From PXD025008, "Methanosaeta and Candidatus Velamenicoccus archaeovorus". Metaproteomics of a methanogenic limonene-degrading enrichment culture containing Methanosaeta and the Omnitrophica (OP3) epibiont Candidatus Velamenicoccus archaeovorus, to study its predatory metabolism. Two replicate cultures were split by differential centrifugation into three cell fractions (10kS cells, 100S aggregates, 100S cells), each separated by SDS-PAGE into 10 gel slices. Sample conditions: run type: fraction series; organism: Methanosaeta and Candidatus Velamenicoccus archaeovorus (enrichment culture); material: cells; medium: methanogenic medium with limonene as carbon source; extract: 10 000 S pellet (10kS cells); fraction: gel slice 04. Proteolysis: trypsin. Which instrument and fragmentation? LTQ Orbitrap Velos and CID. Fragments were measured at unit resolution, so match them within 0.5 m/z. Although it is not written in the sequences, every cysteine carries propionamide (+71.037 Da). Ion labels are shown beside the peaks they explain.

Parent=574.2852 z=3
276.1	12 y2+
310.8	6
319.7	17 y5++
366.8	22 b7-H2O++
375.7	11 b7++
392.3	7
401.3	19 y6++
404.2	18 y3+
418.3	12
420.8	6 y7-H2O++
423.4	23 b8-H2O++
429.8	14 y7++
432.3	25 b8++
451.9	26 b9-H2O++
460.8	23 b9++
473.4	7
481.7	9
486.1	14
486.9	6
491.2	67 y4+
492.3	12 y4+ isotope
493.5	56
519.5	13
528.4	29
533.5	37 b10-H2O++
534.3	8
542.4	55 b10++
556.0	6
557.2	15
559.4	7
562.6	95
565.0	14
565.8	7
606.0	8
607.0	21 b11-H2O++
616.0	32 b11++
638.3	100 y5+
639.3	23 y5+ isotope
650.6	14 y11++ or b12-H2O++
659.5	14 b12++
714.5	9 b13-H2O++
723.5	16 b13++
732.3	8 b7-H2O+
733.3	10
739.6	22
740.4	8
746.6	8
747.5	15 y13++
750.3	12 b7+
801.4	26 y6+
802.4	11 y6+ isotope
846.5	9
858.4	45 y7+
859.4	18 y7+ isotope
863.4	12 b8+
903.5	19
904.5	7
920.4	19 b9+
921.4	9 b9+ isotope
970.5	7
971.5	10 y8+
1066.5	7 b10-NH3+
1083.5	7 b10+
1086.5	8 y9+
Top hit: QVGHNVDIGYFSQTR (almost certain)
Modified residues: none
Formula: C75H113N23O24
Monoisotopic mass: 1719.8329 Da
Precursor mass error: +0.5 ppm
Intensity explained: 67%
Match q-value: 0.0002
Observed mass: 1719.834 Da
Residues the ladder does not order: Q1-V2, G3-V6, T14-R15